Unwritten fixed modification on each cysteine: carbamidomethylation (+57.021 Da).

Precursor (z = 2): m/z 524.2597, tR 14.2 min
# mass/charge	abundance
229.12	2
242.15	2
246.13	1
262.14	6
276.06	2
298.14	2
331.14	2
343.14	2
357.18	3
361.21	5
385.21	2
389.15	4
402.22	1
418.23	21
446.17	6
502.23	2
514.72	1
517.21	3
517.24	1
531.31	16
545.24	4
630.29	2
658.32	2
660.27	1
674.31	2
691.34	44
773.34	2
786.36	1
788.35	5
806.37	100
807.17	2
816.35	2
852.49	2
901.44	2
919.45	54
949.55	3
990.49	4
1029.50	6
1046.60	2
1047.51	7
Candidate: GALDCLGVDK 0.99
Modifications: only the fixed ones
Elemental formula: C43H74N12O16S
Theoretical neutral mass: 1046.5066 Da
From protein: Small ribosomal subunit protein uS12 (rpsL, B2UMU4)
Protein positions: 100-109
Precursor neutral mass: 1046.505 Da
Residues the ladder does not order: D9-K10
Peaks accounted for: y2 262.14 | y3 361.21 | y4 418.23 | y5 531.31 | y6 691.34 | y7 806.37 | y8 919.45 | y9 990.49 | b3 242.15 | b4 357.18 | b5 517.21 | b6 630.29 | y6-NH3 674.31 | y7-H2O 788.35 | y8-H2O 901.44 | p 1047.51 | int(LD) 229.12 | int(DC) 276.06 | int(CLG) 331.14 | int(LGVD) 385.21 | int(LDC) 389.15 | int(DCLG) 446.17 | int(LDCL) 502.23

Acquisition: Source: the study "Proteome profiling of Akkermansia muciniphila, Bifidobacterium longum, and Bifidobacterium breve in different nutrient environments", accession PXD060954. Sample: Akkermansia muciniphila ATCC BAA-835. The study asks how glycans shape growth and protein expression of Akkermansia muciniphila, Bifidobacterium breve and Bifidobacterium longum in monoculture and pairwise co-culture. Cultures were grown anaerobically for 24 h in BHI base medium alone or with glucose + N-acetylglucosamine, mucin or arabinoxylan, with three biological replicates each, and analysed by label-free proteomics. Conditions of this sample: strain: ATCC BAA-835; treatment: monoculture; medium: BHI base medium; material: cell pellet; time: 24 h. Digested with trypsin. Analysis was carried out on timsTOF Pro.